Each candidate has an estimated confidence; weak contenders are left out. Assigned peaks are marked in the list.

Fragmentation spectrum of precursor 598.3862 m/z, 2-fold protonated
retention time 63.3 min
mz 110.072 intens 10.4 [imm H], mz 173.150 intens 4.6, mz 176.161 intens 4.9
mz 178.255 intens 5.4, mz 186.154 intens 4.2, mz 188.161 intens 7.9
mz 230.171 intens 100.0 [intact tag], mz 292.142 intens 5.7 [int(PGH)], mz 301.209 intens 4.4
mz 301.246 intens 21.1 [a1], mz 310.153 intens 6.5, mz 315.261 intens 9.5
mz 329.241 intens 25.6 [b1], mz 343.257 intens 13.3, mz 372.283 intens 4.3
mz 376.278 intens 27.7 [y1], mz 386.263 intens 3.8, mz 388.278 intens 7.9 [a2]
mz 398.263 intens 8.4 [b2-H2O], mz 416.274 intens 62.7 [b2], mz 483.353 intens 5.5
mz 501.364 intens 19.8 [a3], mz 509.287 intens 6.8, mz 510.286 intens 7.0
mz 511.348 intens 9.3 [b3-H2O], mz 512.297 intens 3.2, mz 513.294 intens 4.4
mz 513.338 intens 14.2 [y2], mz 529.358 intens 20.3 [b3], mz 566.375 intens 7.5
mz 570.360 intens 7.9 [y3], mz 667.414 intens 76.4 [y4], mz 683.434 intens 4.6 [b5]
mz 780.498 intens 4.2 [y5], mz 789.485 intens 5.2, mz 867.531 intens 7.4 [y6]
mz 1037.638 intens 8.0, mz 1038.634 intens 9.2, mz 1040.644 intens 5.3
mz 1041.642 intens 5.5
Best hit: [TMT6plex]-VSIPGHK[TMT6plex]
P(correct): 0.99
PTMs: a TMT 6/10/11-plex tag on the N-terminus and a TMT 6/10/11-plex tag on K7
Molecular formula: C49[13C]8H96N12[15N]2O13
Calculated monoisotopic mass: 1194.7490 Da
Error: +7.4 ppm
Explained intensity: 76%
Bond coverage: 6 of 6
Protein's organism: Desulfitobacterium hafniense
Neutral mass: 1194.758 Da
Residues the ladder does not order: none

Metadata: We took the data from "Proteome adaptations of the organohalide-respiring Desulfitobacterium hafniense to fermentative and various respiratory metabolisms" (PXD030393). The sample comes from Desulfitobacterium hafniense DCB-2. Sample details: strain: DCB-2; material: cells; extract: OFF-Gel peptide fraction; fraction: 12. The protease here was trypsin. Instrument used: Orbitrap Fusion Lumos. Fragmentation used: HCD.